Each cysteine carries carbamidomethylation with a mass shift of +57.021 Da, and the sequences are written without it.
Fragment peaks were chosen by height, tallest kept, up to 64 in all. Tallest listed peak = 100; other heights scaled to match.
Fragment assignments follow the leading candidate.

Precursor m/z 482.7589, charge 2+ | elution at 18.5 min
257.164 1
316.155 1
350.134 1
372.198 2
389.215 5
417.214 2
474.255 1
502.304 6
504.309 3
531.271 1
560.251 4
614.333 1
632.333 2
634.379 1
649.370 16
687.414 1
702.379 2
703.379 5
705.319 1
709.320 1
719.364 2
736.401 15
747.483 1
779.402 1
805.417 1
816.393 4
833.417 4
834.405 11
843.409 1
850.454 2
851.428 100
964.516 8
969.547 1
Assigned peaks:
- y7, 851.428
- y5, 649.370
- y6, 736.401
- y7-NH3, 834.405
- parent, 964.516
- y4, 502.304
- y3, 389.215
- y7-H2O, 833.417
- y7-H2O^2, 417.214
- b3, 316.155
- int(N[+0.9840]SF), 350.134
- y2-H2O, 257.164
ID: IN[+0.9840]SFLNQK [very strong]
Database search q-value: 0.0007; Protein: ATP synthase F0 subunit 8 (atp8, A0A222AK33); Organism: Phytophthora nicotianae; Observed mass: 963.503 Da; Order not shown by the fragments: N6-K8

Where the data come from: The specimen is from Phytophthora nicotianae. Recorded for this sample: material: zoospore flagella membrane fraction; time: zoospore stage; medium: V8 liquid medium, then 2% water agar for 7 days, zoospores released in water; extract: membrane-enriched (Mem-PER), SDS-PAGE gel band in-gel tryptic digest. enzyme=trypsin. Instrument: timsTOF Pro.